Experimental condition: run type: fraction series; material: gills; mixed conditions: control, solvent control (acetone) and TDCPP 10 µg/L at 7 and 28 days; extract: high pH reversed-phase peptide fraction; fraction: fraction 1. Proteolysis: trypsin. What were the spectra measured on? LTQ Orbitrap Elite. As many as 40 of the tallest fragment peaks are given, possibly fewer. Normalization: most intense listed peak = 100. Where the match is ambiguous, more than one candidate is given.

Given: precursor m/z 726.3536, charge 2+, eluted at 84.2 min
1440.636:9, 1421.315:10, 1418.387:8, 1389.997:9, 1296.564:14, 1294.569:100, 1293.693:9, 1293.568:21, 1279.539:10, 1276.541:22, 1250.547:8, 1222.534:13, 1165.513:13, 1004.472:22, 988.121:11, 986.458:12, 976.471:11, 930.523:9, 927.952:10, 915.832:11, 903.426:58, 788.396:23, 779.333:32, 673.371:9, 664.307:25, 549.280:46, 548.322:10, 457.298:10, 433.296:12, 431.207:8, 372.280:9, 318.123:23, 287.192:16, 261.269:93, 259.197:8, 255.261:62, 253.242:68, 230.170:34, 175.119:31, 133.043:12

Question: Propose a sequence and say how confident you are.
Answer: (tmt)-GLGTDDDTLC(cam)R, 99%

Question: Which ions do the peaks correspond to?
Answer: C(cam) immonium 133.043, y1 175.119, intact tag 230.170, a1 259.197, b1 287.192, y2-17 318.123, a2 372.280, y3-17 431.207, b3 457.298, y4 549.280, y5 664.307, b5 673.371, y6 779.333, b6 788.396, b7 903.426, a8 976.471, b8-18 986.458, b8 1004.472, y10 1165.513

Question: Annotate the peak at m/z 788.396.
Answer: That's b6 at m/z 788.396, in other words the first 6 residues (GLGTDD), charge 1+.

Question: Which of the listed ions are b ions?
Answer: b1, b3, b5, b6, b7 and b8.

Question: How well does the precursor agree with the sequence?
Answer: Expected m/z 726.3535; deviation +0.1 ppm.

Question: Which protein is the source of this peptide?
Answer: Annexin (MGAL_10B048093, A0A8B6F861), residues 1036 to 1046; it is shared, with other genes numbering 2.